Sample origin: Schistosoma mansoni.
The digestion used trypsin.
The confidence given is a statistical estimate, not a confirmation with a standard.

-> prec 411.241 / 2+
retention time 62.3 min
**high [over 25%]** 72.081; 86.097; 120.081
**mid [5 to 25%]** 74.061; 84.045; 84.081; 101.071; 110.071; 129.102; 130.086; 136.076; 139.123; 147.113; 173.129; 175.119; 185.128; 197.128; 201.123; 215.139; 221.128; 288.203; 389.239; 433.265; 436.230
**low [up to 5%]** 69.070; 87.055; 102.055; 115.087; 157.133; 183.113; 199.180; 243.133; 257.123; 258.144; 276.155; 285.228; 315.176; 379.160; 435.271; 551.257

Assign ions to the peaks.
147.113 -> y1; 276.155 -> y2; 389.239 -> y3; 129.102 -> y1-H2O; 130.086 -> y1-NH3; 258.144 -> y2-H2O; 74.061 -> a1; 221.128 -> a2; 157.133 -> internal AI-CO; 185.128 -> internal AI; 215.139 -> internal LE-CO; 243.133 -> internal LE; 84.045 -> immonium E-H2O; 84.081 -> immonium K-NH3; 86.097 -> immonium L/I; 102.055 -> immonium E; 120.081 -> immonium F

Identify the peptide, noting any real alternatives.
TFAILEK (98%)

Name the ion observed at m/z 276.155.
It is y2 at m/z 276.155: the last 2 residues (EK), charge 1+.

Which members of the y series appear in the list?
y1, y2 and y3.

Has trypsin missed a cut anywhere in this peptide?
No missed cleavages.